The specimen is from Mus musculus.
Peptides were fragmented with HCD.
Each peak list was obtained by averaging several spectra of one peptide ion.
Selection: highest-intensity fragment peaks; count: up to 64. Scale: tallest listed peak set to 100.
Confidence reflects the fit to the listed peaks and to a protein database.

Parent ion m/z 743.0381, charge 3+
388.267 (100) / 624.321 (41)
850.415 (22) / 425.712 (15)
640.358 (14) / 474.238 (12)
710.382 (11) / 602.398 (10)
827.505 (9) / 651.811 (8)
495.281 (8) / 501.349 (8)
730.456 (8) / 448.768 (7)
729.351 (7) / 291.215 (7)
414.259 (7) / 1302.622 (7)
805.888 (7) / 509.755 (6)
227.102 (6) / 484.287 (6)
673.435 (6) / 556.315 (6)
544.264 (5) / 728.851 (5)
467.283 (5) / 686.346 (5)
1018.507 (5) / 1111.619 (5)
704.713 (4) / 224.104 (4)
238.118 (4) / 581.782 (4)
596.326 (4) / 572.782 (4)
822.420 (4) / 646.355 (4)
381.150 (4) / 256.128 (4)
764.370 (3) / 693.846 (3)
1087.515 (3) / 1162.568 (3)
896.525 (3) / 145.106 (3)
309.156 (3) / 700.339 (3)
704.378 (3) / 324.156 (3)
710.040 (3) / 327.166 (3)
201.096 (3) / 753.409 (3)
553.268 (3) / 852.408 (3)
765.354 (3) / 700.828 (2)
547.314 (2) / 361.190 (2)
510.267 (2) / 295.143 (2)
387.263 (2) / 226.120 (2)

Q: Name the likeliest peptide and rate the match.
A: [iTRAQ4plex]-VNHEPEPASGAS[Phospho]PGATIPK[iTRAQ4plex] (prob. 0.98)

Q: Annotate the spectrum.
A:
- y2, 388.267
- b4, 624.321
- b6, 850.415
- b6^2, 425.712
- y13-98^2, 640.358
- b7^2, 474.238
- precursor-98^3, 710.382
- y4, 602.398
- y7, 827.505
- b12-98^2, 651.811
- b3, 495.281
- y3, 501.349
- y6, 730.456
- y8-98^2, 448.768
- b14-98^2+i, 729.351
- y1, 291.215
- y7^2, 414.259
- b12-98, 1302.622
- b8^2, 509.755
- internal-EP, 227.102
- y9-98^2, 484.287
- y5, 673.435
- y11-98^2, 556.315
- b9-18^2, 544.264
- b14-98^2, 728.851
- a3, 467.283
- b8, 1018.507
- y11-98, 1111.619
- internal-PAS-18, 238.118
- b10^2, 581.782
- a4, 596.326
- b10-18^2, 572.782
- a6, 822.420
- internal-NHE, 381.150
- internal-PAS, 256.128
- b15-98^2, 764.370
- b10, 1162.568
- y8-98, 896.525
- whole tag, 145.106
- b13-98^2, 700.339
- internal-PEP, 324.156
- internal-PGAT, 327.166
- y15-98^2, 753.409
- b9^2, 553.268
- b13-98^2+i, 700.828
- b5^2, 361.190
- internal-PGA, 226.120